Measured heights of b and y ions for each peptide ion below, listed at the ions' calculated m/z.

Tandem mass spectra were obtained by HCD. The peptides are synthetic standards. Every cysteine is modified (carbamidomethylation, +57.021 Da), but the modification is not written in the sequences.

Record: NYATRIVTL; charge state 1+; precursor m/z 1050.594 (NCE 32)
278.1135: 45 <b2>
349.1506: 43 <b3>
450.1983: 19 <b4>
601.4032: 14 <y5>
606.2994: 100 <b5>
719.3835: 33 <b6>
818.4519: 17 <b7>
919.4996: 46 <b8>
936.5513: 11 <y8>

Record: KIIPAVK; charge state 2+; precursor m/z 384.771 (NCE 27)
147.1128: 41 <y1>
226.6652: 2 <b4++>
242.1863: 5 <b2>
246.1812: 15 <y2>
264.1812: 1 <y5++>
317.2183: 5 <y3>
355.2704: 11 <b3>
414.2711: 100 <y4>
452.3231: 1 <b4>
523.3602: 16 <b5>
527.3552: 83 <y5>
622.4286: 12 <b6>
640.4392: 67 <y6>

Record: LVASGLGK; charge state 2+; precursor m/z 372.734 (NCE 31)
147.1128: 10 <y1>
204.1343: 30 <y2>
213.1598: 19 <b2>
284.1969: 1 <b3>
317.2183: 7 <y3>
374.2398: 14 <y4>
428.2504: 1 <b5>
461.2718: 17 <y5>
532.3090: 100 <y6>
631.3774: 22 <y7>

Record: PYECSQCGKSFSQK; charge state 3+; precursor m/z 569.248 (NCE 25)
147.1128: 9 <y1>
261.1234: 23 <b2>
275.1714: 1 <y2>
298.6556: 1 <y5++>
362.2034: 2 <y3>
362.7030: 1 <y6++>
390.1660: 10 <b3>
391.2138: 2 <y7++>
471.2291: 4 <y8++>
509.2718: 2 <y4>
535.2584: 2 <y9++>
550.1966: 4 <b4>
555.7208: 1 <b9++>
578.7744: 9 <y10++>
596.3038: 11 <y5>
599.2368: 2 <b10++>
637.2286: 2 <b5>
658.7897: 32 <y11++>
672.7710: 1 <b11++>
716.2870: 2 <b12++>
723.3110: 100 <y12++>
724.3988: 2 <y6>
765.2872: 3 <b6>
780.3163: 3 <b13++>
781.4203: 5 <y7>
804.8427: 77 <y13++>
925.3179: 1 <b7>
941.4509: 5 <y8>
982.3394: 1 <b8>
1069.5095: 1 <y9>
1110.4343: 1 <b9>
1156.5415: 2 <y10>

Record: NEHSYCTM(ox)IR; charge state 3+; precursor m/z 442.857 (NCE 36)
175.1190: 100 <y1>
288.2030: 74 <y2>
316.1272: 5 <b5++>
348.6620: 6 <y5++>
381.1517: 45 <b3>
435.2384: 51 <y3>
468.1837: 32 <b4>
536.2861: 74 <y4>
631.2471: 8 <b5>
696.3168: 10 <y5>
946.4121: 7 <y7>

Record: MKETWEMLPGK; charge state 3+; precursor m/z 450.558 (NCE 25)
147.1128: 5 <y1>
151.0972: 3 <y3++>
204.1343: 9 <y2>
207.6392: 2 <y4++>
260.1427: 3 <b2>
273.1594: 4 <y5++>
301.1870: 100 <y3>
337.6807: 1 <y6++>
338.6598: 9 <b5++>
389.1853: 8 <b3>
403.1811: 8 <b6++>
414.2711: 26 <y4>
430.7204: 1 <y7++>
468.7013: 3 <b7++>
490.2330: 4 <b4>
525.2433: 1 <b8++>
545.3116: 39 <y5>
609.8130: 23 <y10++>
674.3542: 18 <y6>
676.3123: 9 <b5>
805.3549: 13 <b6>
860.4335: 1 <y7>
936.3954: 10 <b7>
961.4811: 1 <y8>
1049.4795: 1 <b8>
1090.5238: 1 <y9>

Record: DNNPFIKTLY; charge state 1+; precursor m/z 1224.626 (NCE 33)
182.0812: 2 <y1>
230.0771: 74 <b2>
295.1652: 5 <y2>
344.1201: 100 <b3>
396.2129: 4 <y3>
441.1729: 94 <b4>
524.3079: 86 <y4>
588.2413: 93 <b5>
637.3920: 21 <y5>
701.3253: 48 <b6>
829.4203: 5 <b7>
881.5131: 21 <y7>
930.4680: 64 <b8>
995.5560: 3 <y8>
1043.5520: 17 <b9>
1109.5990: 4 <y9>